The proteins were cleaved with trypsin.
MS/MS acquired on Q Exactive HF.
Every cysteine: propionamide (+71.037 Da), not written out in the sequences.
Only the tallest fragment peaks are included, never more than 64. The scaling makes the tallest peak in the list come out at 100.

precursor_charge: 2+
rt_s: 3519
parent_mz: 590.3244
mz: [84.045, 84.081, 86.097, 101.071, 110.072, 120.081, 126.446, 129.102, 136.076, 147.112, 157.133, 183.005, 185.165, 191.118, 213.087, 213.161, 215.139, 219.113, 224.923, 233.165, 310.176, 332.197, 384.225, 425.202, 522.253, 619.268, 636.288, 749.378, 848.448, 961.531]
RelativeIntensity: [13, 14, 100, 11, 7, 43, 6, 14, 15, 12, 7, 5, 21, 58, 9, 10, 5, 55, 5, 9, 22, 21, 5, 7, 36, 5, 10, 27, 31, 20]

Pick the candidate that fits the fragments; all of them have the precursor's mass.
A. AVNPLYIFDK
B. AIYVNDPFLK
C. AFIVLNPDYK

Candidate C.

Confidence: 99%
Assigned peaks: 86.097 (L/I immonium) | 191.118 (a2) | 219.113 (b2) | 120.081 (F immonium) | 522.253 (y4) | 848.448 (y7) | 749.378 (y6) | 310.176 (y2) | 185.165 (int(IV-CO)) | 332.197 (b3) | 961.531 (y8) | 136.076 (Y immonium) | 84.081 (K-NH3 immonium) | 129.102 (y1-H2O) | 147.112 (y1) | 213.161 (int(IV)) | 213.087 (int(PD)) | 425.202 (y3) | 619.268 (y5-NH3)